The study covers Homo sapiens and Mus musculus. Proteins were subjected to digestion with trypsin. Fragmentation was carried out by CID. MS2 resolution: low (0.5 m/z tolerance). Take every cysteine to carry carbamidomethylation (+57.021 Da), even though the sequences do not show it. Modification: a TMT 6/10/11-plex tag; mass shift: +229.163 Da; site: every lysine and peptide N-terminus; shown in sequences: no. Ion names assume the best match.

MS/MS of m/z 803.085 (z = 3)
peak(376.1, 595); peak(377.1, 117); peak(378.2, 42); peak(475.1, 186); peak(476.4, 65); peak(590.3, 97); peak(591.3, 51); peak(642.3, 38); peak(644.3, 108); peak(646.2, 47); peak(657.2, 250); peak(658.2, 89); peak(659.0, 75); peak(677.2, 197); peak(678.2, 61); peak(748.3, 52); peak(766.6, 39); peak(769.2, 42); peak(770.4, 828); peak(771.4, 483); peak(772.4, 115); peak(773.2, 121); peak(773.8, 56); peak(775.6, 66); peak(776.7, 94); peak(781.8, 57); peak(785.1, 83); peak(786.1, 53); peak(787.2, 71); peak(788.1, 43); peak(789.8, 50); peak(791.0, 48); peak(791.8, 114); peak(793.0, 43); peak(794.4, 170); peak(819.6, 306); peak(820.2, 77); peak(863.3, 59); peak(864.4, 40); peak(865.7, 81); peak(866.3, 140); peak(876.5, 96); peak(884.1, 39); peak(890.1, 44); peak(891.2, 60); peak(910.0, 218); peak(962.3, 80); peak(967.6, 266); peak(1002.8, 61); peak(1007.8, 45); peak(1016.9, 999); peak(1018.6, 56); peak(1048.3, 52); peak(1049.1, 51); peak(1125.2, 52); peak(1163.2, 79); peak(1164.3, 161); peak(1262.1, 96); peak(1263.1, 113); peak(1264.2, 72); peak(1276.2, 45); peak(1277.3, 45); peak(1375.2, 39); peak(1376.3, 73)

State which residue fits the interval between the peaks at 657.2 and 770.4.
The two peaks differ by 113.2; this matches leucine or isoleucine (L/I), residue mass 113.1.

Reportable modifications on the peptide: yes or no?
Modifications to report: none.

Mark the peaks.
376.1 = y1 | 475.1 = y2 | 590.3 = y3 | 677.2 = y4 | 748.3 = y5 | 863.3 = y6 | 642.3 = y9²⁺ | 819.6 = y12²⁺ | 657.2 = b5 | 770.4 = b6 | 644.3 = b10²⁺ | 773.2 = b12²⁺ | 866.3 = b14²⁺ | 1016.9 = b17²⁺ | 377.1 = y1 isotope | 658.2 = b5 isotope | 678.2 = y4 isotope | 771.4 = b6 isotope | 864.4 = y6 isotope

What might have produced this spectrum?
EAGAVLPEQYQEDASDVK
Probability correct: 0.99